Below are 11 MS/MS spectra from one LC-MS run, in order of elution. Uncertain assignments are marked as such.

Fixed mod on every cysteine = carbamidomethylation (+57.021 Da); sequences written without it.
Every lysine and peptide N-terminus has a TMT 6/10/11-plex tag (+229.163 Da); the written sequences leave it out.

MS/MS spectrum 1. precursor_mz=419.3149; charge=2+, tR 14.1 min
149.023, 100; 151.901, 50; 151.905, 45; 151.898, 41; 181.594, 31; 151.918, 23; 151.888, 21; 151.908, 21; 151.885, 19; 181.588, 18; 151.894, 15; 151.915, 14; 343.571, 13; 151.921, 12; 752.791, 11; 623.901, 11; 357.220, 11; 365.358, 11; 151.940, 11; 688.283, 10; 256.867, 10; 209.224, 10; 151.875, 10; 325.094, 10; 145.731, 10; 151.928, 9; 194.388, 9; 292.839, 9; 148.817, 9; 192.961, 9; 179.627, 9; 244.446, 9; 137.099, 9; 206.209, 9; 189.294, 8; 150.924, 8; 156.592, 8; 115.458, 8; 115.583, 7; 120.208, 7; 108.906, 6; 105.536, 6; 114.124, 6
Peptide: not identified
Measured neutral mass: 836.615 Da

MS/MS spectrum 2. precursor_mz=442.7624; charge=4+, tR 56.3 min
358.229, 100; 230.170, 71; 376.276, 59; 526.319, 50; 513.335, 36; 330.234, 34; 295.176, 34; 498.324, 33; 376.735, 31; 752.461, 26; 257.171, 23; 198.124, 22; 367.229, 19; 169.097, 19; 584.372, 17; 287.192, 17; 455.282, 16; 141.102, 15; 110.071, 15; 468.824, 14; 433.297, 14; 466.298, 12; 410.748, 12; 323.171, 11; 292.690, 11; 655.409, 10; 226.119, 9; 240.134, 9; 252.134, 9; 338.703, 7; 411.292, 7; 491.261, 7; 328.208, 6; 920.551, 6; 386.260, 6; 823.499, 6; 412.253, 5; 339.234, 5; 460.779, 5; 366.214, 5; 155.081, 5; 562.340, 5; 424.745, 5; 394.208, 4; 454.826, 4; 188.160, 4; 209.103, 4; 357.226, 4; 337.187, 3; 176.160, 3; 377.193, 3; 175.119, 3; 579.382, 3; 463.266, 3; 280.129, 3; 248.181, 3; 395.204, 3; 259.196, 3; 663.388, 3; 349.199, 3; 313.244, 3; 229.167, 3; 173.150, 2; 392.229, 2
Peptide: not identified
Measured neutral mass: 1767.020 Da

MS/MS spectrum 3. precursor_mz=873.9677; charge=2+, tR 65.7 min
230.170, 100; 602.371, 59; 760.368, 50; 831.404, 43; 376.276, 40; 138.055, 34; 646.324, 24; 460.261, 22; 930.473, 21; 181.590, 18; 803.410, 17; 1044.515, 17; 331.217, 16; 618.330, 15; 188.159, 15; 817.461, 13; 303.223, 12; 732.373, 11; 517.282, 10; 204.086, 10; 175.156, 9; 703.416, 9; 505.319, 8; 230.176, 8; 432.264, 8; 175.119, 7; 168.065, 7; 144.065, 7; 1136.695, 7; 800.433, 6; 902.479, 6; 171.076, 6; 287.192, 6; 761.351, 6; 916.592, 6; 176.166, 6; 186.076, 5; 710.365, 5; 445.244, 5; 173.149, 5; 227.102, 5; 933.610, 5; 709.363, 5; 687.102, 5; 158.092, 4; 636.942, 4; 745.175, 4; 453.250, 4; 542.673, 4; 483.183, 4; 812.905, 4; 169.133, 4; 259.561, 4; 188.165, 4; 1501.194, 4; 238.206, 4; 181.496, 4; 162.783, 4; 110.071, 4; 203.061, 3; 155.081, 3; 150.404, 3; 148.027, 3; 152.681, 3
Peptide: unidentified
Measured neutral mass: 1745.921 Da

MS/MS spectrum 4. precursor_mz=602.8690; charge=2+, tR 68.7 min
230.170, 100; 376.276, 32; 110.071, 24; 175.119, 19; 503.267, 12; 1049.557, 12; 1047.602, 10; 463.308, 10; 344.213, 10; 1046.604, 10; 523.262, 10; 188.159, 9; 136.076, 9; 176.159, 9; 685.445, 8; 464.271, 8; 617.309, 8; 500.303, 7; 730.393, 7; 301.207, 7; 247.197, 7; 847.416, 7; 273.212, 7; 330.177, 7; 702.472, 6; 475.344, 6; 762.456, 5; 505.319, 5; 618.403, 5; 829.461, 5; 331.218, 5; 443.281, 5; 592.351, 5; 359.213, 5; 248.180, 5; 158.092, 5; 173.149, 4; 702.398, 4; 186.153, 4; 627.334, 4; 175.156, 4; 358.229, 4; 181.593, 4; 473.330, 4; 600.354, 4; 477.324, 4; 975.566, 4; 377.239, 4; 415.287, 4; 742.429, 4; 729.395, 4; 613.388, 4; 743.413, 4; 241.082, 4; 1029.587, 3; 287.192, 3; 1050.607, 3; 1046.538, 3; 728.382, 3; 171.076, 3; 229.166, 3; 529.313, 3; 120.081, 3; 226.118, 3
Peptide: NVGIESK (confidence 80%); alternatively another sequence or form (confidence 20%)
Measured neutral mass: 1203.723 Da
Fragment assignments: 230.17 is whole tag, 344.21 is b1, 376.28 is y1, 415.29 is a2, 443.28 is b2, 463.31 is y2, 500.30 is b3, 592.35 is y3, 613.39 is b4, 742.43 is b5, 762.46 is y5, 829.46 is b6

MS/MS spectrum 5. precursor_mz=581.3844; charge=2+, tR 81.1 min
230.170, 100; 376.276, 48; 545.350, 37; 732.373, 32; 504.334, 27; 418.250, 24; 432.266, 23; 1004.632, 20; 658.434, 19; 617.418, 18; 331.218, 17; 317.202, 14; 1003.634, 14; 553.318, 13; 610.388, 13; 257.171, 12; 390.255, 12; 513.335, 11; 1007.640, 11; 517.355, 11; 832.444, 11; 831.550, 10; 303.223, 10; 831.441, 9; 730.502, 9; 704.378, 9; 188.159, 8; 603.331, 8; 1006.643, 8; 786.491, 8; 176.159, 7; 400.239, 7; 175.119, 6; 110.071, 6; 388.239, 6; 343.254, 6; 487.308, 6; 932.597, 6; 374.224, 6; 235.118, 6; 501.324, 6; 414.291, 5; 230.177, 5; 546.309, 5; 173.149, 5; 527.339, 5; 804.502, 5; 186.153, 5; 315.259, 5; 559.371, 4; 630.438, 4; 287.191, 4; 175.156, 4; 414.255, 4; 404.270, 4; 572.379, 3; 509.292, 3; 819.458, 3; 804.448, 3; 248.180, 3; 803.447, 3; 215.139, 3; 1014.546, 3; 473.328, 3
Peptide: no confident match
Measured neutral mass: 1160.754 Da

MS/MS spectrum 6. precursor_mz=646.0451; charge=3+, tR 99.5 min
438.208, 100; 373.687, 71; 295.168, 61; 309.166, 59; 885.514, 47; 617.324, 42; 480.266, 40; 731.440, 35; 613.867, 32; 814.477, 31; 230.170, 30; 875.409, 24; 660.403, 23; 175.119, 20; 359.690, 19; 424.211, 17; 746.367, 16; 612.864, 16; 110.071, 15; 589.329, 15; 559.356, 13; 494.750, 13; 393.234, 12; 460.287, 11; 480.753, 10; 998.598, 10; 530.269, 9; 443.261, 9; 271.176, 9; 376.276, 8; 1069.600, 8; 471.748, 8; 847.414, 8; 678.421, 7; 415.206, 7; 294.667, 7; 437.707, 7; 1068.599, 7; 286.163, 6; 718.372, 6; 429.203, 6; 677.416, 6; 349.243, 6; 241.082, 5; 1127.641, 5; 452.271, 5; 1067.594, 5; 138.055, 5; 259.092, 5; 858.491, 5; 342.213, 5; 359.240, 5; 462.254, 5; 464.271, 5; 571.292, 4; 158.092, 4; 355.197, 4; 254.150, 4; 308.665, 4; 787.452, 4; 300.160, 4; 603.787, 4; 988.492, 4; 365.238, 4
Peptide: SYHTARKEEK (confidence 30%); alternatively another sequence or form (confidence 70%)
Measured neutral mass: 1935.113 Da
Fragment assignments: 110.07 is imm. H, 230.17 is whole tag, 300.16 is b3-H2O++, 309.17 is b3++, 359.69 is b4++, 376.28 is y1, 452.27 is a2, 462.25 is b2-H2O, 480.27 is b2, 589.33 is a3, 617.32 is b3, 660.40 is y7++, 718.37 is b4
Likely co-fragmented peptide: YSHEEIAM(+15.99)ATVTALR/3 at m/z 646.34, with 175.12 is y1, 359.24 is y3, 460.29 is y4, 559.36 is y5, 731.44 is y7, 746.37 is b4, 875.41 is b5, 988.49 is b6

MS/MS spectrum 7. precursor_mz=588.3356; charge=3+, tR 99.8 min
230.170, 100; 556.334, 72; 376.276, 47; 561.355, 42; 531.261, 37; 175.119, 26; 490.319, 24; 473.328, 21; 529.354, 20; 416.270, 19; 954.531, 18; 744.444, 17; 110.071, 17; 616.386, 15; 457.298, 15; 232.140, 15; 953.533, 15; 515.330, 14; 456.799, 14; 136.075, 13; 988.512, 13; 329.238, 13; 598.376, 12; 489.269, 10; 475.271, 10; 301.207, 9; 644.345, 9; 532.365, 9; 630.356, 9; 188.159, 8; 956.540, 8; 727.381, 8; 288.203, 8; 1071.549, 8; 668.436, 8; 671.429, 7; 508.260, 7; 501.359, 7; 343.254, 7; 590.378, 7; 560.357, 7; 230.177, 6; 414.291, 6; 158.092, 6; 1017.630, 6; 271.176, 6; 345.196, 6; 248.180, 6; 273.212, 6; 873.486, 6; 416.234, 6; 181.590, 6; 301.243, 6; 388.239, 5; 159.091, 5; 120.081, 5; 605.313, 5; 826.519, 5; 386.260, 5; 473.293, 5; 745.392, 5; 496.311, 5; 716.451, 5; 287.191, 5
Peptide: VSISQEDTIANK (confidence 99%)
Precursor error: -1.6 ppm
Intensity explained: 41%
Measured neutral mass: 1761.985 Da
Order taken from the database: T8-I9
Fragment assignments: 230.17 is whole tag, 301.24 is a1, 329.24 is b1, 376.28 is y1, 416.27 is b2, 473.29 is y2-NH3, 490.32 is y2, 501.36 is a3, 529.35 is b3, 561.36 is y3, 598.38 is b4-H2O, 616.39 is b4, 716.45 is a5, 744.44 is b5, 873.49 is b6, 988.51 is b7, 1071.55 is b8-H2O

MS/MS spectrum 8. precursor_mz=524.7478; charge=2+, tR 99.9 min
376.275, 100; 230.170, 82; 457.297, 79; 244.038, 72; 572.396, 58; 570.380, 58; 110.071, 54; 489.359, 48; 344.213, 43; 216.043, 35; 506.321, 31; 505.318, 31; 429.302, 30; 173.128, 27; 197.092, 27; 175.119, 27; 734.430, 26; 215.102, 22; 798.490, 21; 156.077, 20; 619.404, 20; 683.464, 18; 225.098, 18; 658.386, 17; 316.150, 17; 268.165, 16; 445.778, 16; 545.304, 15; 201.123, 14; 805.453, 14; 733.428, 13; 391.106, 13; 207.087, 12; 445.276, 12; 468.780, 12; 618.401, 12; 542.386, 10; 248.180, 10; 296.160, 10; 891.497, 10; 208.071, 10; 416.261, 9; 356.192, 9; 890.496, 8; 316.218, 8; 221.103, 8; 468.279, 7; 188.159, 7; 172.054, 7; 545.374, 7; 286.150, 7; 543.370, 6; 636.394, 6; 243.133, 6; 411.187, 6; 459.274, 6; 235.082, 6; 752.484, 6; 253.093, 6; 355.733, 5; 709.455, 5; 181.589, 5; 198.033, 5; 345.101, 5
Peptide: not identified
Measured neutral mass: 1047.481 Da

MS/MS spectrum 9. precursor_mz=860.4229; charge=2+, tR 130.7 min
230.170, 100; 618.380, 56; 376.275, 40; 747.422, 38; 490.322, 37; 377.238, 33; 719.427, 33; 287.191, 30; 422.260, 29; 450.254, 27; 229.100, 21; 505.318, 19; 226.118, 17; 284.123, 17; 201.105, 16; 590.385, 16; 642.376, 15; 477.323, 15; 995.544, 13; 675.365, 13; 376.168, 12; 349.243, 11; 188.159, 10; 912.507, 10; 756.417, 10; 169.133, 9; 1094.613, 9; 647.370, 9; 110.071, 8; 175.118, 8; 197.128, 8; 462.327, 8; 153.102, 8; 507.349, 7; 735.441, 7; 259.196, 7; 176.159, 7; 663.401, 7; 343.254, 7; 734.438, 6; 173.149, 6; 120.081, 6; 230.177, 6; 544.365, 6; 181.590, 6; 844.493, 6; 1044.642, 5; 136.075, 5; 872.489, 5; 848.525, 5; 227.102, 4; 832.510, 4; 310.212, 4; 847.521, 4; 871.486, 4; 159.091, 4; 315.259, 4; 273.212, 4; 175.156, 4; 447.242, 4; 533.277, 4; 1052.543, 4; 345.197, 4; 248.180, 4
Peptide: not identified
Measured neutral mass: 1718.831 Da
Seems to contain ions of: GYPQPVIAWTK/2 at m/z 859.51, with 376.28 is y1, 450.25 is b2, 477.32 is y2, 663.40 is y3, 675.37 is b4, 734.44 is y4, 847.52 is y5, 871.49 is b6

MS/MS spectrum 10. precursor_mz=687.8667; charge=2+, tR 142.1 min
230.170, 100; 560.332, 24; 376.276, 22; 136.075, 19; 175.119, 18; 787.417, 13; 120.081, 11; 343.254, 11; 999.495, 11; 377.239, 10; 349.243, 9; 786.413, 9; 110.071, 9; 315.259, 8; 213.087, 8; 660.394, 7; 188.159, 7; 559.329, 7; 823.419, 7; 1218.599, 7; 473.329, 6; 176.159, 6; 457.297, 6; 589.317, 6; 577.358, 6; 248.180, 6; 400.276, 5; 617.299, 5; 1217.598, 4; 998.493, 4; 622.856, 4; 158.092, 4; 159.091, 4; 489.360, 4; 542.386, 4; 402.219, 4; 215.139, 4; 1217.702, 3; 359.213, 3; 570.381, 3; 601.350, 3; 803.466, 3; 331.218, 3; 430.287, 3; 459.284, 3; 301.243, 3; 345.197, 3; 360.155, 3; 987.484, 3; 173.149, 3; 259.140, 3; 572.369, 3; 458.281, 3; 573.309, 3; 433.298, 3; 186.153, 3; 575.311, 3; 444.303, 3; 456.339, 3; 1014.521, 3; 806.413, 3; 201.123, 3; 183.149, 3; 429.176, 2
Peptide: FPDFSYITR (confidence 45%); alternatively another sequence or form (confidence 55%)
Measured neutral mass: 1373.719 Da
Fragment assignments: 120.08 is imm. F, 136.08 is imm. Y, 158.09 is y1-NH3, 175.12 is y1, 230.17 is whole tag, 259.14 is y2-NH3, 349.24 is a1, 360.16 is internal-PDF, 377.24 is b1, 589.32 is b3, 786.41 is y6, 823.42 is b5, 998.49 is y8

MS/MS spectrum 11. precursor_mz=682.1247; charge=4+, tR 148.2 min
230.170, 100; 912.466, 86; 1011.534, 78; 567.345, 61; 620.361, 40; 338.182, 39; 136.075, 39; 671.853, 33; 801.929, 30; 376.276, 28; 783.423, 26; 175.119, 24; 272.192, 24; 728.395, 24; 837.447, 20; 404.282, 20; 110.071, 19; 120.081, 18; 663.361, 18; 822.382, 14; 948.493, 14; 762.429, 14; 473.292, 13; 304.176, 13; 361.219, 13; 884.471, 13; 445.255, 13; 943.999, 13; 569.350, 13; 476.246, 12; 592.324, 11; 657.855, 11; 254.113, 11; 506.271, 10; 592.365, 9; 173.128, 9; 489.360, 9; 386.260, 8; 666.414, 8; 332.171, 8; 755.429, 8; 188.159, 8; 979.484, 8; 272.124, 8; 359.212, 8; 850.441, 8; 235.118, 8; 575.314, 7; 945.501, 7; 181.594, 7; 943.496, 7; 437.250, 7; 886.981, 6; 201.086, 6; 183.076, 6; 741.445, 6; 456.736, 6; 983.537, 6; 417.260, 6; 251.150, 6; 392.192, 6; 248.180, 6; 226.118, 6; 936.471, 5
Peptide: no confident match
Measured neutral mass: 2724.470 Da

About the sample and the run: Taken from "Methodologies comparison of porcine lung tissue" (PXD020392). This sample is of Sus scrofa domesticus origin. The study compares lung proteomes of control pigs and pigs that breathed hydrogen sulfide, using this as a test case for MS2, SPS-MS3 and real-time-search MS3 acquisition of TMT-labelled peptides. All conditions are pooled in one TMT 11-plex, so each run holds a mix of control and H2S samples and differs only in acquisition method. Sample details: material: lung tissue; tmt mix: control and hydrogen sulfide inhalation lung samples; fraction: fraction 4. Cleaved with trypsin. The measurements used Orbitrap Fusion Lumos as the mass spectrometer and HCD for fragmentation.